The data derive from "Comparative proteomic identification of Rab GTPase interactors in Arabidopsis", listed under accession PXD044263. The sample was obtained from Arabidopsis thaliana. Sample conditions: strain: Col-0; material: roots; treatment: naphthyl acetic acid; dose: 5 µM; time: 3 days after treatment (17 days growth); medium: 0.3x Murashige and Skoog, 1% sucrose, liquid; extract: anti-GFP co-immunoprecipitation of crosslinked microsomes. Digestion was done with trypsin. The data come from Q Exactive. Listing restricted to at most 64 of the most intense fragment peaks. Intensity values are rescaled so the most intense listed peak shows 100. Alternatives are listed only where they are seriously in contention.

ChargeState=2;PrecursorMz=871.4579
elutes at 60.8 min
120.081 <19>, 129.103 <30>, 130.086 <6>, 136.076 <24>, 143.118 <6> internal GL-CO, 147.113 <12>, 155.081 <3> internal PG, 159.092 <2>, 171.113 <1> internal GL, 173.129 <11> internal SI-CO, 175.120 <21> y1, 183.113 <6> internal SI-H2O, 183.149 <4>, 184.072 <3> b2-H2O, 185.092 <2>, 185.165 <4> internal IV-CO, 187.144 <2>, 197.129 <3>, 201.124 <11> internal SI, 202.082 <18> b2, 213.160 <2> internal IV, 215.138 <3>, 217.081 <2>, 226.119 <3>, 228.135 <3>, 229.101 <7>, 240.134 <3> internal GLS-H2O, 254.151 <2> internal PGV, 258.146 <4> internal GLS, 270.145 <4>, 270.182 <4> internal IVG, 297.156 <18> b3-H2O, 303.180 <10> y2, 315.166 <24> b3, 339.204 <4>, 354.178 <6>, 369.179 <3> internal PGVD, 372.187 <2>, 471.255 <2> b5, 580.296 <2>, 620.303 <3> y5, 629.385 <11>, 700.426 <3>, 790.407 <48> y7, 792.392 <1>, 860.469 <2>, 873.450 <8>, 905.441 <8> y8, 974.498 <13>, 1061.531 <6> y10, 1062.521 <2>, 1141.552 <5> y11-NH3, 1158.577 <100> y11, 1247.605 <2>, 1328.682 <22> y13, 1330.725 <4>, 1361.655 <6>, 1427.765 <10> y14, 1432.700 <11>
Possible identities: {"NSIVGLPGVDGLSTEQR": "99%"}
Molecular formula: C73H124N22O27 | Calculated monoisotopic mass: 1740.9006 Da | Precursor error: +0.4 ppm | Bonds covered: 11 of 16 | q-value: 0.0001 | Stretches of unproven order: N1-S2, G8-V9, G11-L12, S13-E15